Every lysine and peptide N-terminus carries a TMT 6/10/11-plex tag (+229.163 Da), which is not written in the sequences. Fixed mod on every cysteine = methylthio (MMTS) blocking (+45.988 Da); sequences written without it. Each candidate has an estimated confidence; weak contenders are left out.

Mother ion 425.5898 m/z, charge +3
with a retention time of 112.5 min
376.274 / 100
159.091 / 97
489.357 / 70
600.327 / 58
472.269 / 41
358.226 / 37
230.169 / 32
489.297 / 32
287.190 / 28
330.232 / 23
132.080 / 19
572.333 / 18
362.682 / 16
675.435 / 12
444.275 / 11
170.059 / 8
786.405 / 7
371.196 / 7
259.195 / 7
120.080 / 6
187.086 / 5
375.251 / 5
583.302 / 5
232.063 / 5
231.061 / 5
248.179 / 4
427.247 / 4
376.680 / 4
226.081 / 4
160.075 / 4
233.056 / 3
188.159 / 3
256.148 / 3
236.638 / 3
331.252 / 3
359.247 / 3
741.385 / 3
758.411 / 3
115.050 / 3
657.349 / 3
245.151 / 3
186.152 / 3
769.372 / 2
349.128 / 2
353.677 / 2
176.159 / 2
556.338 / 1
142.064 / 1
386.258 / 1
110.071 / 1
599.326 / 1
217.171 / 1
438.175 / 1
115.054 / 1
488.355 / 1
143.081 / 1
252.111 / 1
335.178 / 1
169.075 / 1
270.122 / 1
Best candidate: GANQWIK - 99%
Mods: only the fixed ones | Monoisotopic mass: 1273.7549 Da | Explained intensity: 75% | Backbone bonds with an ion: 6 of 6 | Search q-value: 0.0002
Peak identities: imm. W = 159.09, intact tag = 230.17, a1 = 259.20, b1 = 287.19, a2 = 330.23, b2 = 358.23, y1-NH3 = 359.25, y1 = 376.27, a3 = 444.28, b3 = 472.27, y2 = 489.36, a4 = 572.33, b4-NH3 = 583.30, b4 = 600.33, y3 = 675.44, a5 = 758.41, b5-NH3 = 769.37, b5 = 786.41

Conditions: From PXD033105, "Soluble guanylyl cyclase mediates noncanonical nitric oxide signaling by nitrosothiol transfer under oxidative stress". The study's record names Mus musculus and Rattus norvegicus. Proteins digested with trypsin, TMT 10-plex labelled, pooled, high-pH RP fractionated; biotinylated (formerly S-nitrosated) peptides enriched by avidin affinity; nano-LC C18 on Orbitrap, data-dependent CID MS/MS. enzyme=trypsin. Mass spectrometer used: Q Exactive HF.